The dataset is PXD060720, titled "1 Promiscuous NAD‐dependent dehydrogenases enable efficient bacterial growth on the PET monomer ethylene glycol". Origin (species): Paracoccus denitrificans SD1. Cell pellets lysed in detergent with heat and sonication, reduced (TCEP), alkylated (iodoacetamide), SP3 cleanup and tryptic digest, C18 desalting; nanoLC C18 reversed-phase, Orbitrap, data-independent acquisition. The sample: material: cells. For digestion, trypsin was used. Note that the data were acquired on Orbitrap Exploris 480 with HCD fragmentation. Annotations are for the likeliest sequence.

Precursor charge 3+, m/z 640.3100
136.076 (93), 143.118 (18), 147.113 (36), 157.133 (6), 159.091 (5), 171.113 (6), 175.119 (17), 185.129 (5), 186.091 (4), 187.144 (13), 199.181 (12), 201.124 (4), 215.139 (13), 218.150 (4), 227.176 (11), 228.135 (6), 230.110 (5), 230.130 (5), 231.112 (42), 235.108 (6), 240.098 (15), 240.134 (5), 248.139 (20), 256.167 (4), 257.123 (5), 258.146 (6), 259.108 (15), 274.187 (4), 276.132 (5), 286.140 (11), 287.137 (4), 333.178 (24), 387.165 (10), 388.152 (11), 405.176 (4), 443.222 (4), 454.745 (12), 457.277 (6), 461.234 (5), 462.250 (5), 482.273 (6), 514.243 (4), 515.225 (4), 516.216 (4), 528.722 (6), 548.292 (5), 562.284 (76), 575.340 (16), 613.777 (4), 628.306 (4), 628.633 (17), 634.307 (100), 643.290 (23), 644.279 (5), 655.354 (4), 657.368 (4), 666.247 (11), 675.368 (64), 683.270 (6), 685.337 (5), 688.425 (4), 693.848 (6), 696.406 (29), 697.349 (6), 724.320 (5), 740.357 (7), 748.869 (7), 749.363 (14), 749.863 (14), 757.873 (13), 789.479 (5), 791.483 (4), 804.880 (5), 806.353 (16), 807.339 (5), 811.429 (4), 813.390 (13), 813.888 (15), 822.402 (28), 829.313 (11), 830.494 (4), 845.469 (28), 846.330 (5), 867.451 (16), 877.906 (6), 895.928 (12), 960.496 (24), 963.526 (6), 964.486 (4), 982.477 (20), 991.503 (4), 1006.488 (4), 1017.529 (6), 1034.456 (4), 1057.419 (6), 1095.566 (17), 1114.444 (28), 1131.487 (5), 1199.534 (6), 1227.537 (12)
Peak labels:
y1: 147.11
y3: 333.18
y4: 461.23
y5: 562.28
y6: 675.37
y8: 845.47
y9: 982.48
y10: 1095.57
y10 2+: 548.29
y12 2+: 693.85
y13 2+: 757.87
y14 2+: 822.40
y15 2+: 895.93
b2: 276.13
b3: 405.18
b9: 1131.49
y2-H2O: 258.15
y4-H2O: 443.22
y6-H2O: 657.37
y9-H2O: 964.49
y12-NH3 2+: 685.34
y13-H2O 2+: 748.87
y13-NH3 2+: 749.36
y14-H2O 2+: 813.39
y14-NH3 2+: 813.89
b2-NH3: 259.11
b3-H2O: 387.17
b3-NH3: 388.15
b4-H2O: 515.23
b4-NH3: 516.22
b5-H2O: 643.29
b5-NH3: 644.28
b6-H2O: 806.35
b6-NH3: 807.34
b8-NH3: 1057.42
b9-NH3: 1114.44
b10-NH3: 1227.54
a2: 248.14
parent-H2O 3+: 634.31
int GL-CO: 143.12
int GL: 171.11
int IT-CO: 187.14
int LI-CO: 199.18
int IT: 215.14
int LI: 227.18
int QQ: 257.12
int TQG: 287.14
imm. Y: 136.08
y13-NH3 2+ 13C: 749.86
Best candidate: QFEQQYLDGLITQGEK and a sodium ion in place of a proton (+21.982 Da), position not fixed by the fragments (confidence 0.90)
Protein: DNA-directed RNA polymerase subunit beta' (rpoC, A1B017); Taxon: Paracoccus denitrificans; Observed mass: 1917.908 Da